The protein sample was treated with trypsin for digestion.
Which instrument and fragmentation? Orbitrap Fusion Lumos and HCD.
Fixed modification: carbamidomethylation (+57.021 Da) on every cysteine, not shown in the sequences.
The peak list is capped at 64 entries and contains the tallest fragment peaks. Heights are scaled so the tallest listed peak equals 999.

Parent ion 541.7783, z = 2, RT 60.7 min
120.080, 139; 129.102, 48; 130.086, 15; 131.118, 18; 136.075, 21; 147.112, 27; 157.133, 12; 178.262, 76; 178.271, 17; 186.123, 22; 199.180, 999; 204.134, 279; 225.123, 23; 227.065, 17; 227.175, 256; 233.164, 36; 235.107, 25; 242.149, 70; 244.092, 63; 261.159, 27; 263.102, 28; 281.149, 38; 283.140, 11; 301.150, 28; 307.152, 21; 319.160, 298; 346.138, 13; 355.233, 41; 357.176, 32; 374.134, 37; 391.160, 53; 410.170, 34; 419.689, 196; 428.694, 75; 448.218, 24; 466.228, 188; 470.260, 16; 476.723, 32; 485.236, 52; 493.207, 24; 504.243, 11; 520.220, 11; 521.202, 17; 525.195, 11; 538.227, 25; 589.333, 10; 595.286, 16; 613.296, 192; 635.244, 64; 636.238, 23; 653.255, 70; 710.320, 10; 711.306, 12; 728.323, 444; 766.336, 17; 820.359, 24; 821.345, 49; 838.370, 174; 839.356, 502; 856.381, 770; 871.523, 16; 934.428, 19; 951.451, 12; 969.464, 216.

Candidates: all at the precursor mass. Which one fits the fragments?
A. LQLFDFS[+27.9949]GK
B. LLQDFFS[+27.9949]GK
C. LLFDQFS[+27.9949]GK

Answer: B
The b and y ions that match come to 9 for A, 14 for B and 9 for C.

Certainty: 0.90
Fragment matches: immonium F 120.080 | y1-H2O 129.102 | y1-NH3 130.086 | y1 147.112 | y2-H2O 186.123 | a2 199.180 | y2 204.134 | b2 227.175 | int DF-CO 235.107 | int LQ 242.149 | int QD 244.092 | int DF 263.102 | y3-H2O 301.150 | y5^2 307.152 | y3 319.160 | b3 355.233 | int LQD 357.176 | int QDF 391.160 | int DFF 410.170 | y7-H2O^2 419.689 | y7^2 428.694 | y4-H2O 448.218 | y4 466.228 | b4 470.260 | y8-NH3^2 476.723 | y8^2 485.236 | int LQDF 504.243 | int DFFS[+27.9949] 525.195 | int QDFF 538.227 | y5-H2O 595.286 | y5 613.296 | y6 728.323 | y7-H2O 838.370 | y7-NH3 839.356 | y7 856.381 | y8-H2O 951.451 | y8 969.464